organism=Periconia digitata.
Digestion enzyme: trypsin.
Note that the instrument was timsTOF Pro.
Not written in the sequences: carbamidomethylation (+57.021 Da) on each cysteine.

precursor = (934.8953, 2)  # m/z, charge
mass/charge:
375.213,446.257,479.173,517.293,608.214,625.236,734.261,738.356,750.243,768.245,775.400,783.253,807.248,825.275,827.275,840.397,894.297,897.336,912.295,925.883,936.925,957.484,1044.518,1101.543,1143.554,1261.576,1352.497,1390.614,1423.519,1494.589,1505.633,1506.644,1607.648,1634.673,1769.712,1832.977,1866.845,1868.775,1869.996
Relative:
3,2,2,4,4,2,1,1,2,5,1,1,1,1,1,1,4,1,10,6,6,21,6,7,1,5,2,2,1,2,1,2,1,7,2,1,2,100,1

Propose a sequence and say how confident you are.
SFEDECGSPEDVAAIDK [confident, 99%]

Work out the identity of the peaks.
y4 at 446.26, b4 at 479.17, y5 at 517.29, b5 at 608.21, b6-H2O at 750.24, b6 at 768.25, b7-H2O at 807.25, b7 at 825.28, b8-H2O at 894.30, b8 at 912.30, prec-H2O²⁺ at 925.88, y9 at 957.48, y10 at 1044.52, y11 at 1101.54, y12 at 1261.58, b12 at 1352.50, y13 at 1390.61, b13 at 1423.52, b14 at 1494.59, y14 at 1505.63, b15 at 1607.65, y15 at 1634.67, prec at 1868.78